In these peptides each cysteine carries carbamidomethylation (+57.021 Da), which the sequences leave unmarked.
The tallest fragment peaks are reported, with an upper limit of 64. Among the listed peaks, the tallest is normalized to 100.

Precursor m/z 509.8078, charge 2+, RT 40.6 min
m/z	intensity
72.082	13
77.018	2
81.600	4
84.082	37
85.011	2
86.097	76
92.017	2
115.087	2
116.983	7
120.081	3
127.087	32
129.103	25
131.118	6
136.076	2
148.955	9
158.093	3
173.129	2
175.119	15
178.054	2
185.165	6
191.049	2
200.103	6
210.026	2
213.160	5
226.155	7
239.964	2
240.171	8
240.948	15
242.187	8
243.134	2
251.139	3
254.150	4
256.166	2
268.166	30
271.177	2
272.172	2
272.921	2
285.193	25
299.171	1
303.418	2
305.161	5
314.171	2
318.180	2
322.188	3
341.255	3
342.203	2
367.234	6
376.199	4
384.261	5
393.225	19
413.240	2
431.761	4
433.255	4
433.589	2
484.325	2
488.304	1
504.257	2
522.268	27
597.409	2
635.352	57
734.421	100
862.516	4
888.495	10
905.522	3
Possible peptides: {"LK[Carbamyl]VLEAFR": "about even", "[Carbamyl]-LKVLEAFR": "less likely"}
The peaks do not settle the modification site.
Protein match: DNA-directed RNA polymerase subunit beta' (rpoC, A0A0S4KU45); Organism: Candidatus Nitrospira
Interpreted peaks, taking the likeliest candidate: 72.082 = imm(V), 86.097 = imm(L/I), 120.081 = imm(F), 158.093 = y1-NH3, 175.119 = y1, 185.165 = int. VL-CO, 213.160 = int. VL, 240.171 = b4-H2O++, 243.134 = int. LE, 268.166 = b2-NH3, 271.177 = int. K[Carbamyl]V, 285.193 = b2, 305.161 = y2-NH3, 314.171 = int. LEA, 318.180 = y5++, 322.188 = y2, 342.203 = int. VLE, 367.234 = b3-NH3, 376.199 = y3-NH3, 384.261 = b3, 393.225 = y3, 413.240 = int. VLEA, 504.257 = y4-H2O, 522.268 = y4, 635.352 = y5, 734.421 = y6, 888.495 = y7-NH3, 905.522 = y7

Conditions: Origin (species): Candidatus Nitrospira inopinata. The digestion used trypsin. Fragment spectra were generated by HCD and measured on Q Exactive HF.